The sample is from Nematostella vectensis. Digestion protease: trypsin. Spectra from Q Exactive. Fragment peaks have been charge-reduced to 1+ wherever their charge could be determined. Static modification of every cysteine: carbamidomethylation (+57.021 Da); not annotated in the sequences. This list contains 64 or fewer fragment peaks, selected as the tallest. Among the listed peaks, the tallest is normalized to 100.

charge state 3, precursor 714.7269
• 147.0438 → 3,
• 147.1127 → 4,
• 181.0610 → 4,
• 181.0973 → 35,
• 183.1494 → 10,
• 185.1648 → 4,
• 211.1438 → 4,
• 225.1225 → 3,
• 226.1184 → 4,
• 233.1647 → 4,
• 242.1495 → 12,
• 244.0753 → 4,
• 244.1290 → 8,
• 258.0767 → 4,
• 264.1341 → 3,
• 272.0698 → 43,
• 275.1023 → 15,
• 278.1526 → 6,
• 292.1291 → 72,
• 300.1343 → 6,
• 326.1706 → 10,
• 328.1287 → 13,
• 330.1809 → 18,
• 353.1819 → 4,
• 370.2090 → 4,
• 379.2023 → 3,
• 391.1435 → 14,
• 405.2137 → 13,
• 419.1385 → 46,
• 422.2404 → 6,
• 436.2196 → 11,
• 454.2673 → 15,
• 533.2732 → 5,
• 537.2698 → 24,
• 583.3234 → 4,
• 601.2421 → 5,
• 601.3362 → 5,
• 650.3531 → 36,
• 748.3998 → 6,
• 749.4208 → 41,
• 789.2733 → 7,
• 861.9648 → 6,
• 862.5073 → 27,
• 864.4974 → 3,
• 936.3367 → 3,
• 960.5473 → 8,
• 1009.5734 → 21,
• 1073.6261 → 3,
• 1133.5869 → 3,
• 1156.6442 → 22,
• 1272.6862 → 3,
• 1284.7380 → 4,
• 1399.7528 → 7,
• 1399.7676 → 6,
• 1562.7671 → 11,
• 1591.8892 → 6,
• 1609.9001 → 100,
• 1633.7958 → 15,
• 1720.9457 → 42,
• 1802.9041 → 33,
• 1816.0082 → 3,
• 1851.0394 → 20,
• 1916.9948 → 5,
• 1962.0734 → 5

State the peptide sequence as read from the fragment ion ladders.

Since the precursor at m/z 714.7269 has charge 3+, its neutral mass is 2141.159 Da.

y-ion series, C-terminus onward, starting at 19.018 (water plus a proton):
y1 147.1127: +128.0949 = K
y2 278.1526: +131.0399 = M
y3 379.2023: +101.0497 = T
y4 436.2196: +57.0173 = G
y5 537.2698: +101.0502 = T
y6 650.3531: +113.0833 = L/I
y7 749.4208: +99.0677 = V
y8 862.5073: +113.0865 = L/I
y9 1009.5734: +147.0661 = F
y10 1156.6442: +147.0708 = F
y11 1284.7380: +128.0938 = K
y12 1399.7676: +115.0296 = D
y14 1609.9001: +210.1325 = a gap that fits L/I + P (order open)
y16 1851.0394: +241.1393 = a gap that fits L/I + Q (order open)
Remainder from the last y ion to MH+: 291.13 = a gap that fits Q + Y (order open)

The b series is read from the N-terminus and starts from a proton (1.007):
b2 292.1291: +291.1218 = a gap that fits Q + Y (order open)
b3 405.2137: +113.0846 = L/I
b4 533.2732: +128.0595 = Q
b ion 1133.5869: +600.3137 = an open gap

These singly charged ions give only part of the sequence: (291.1218 Da)LQ(210.1325 Da)DKFFLVLTGTMK. Mass does not tell L from I, so L stands for either.

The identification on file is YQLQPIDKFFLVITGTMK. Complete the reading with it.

The gap of 291.1218 is YQ, calculated 291.122.
The gap of 210.1325 is PI, calculated 210.137.
Whole peptide: calculated 2141.159 Da, measured 2141.159.

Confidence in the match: almost certain, 99%
Annotated peaks: y1 at 147.11, y3-H2O++ at 181.10, int(PI-CO) at 183.15, int(PI) at 211.14, int(QP) at 226.12, int(QL) at 242.15, int(DK) at 244.13, a2 at 264.13, b2-NH3 at 275.10, y2 at 278.15, b2 at 292.13, int(PID) at 326.17, int(QLQ) at 370.21, y3 at 379.20, b3 at 405.21, y4 at 436.22, int(PIDK) at 454.27, b4 at 533.27, y5 at 537.27, int(PIDKF) at 601.34, y6 at 650.35, int(PIDKFF) at 748.40, y7 at 749.42, y8 at 862.51, y9 at 1009.57, b9 at 1133.59, y10 at 1156.64, y11 at 1284.74, y12 at 1399.77, y14-H2O at 1591.89, y14 at 1609.90, y15-NH3 at 1720.95, y16 at 1851.04, y17-NH3 at 1962.07